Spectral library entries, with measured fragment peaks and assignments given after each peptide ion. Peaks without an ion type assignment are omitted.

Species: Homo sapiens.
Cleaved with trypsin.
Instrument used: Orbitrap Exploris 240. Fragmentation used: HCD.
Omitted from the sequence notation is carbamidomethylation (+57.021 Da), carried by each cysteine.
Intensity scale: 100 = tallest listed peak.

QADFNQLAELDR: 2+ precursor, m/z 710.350
[172.108,45] a2;
[175.119,100] y1;
[182.092,30] b2-H2O;
[183.077,16] b2-NH3;
[200.103,24] b2;
[243.108,12] NQ internal;
[262.119,12] FN internal;
[273.121,11] y2-NH3;
[290.146,17] y2;
[297.119,36] b3-H2O;
[298.105,20] b3-NH3;
[315.130,20] b3;
[390.180,8] FNQ internal;
[403.228,44] y3;
[445.174,10] b4-NH3;
[532.275,42] y4;
[559.220,8] b5-NH3;
[576.247,11] b5;
[603.309,97] y5;
[686.297,10] b6-H2O;
[687.279,18] b6-NH3;
[701.344,56] parent-H2O²⁺;
[701.843,66] parent-NH3²⁺;
[716.392,79] y6;
[826.451,9] y7-H2O;
[827.431,17] y7-NH3;
[844.451,46] y7;
[941.473,13] y8-NH3;
[958.500,61] y8;
[1105.571,36] y9;
[1203.579,7] y10-NH3;
[1220.588,68] y10;
[1291.635,16] y11
Assignment confidence: 99%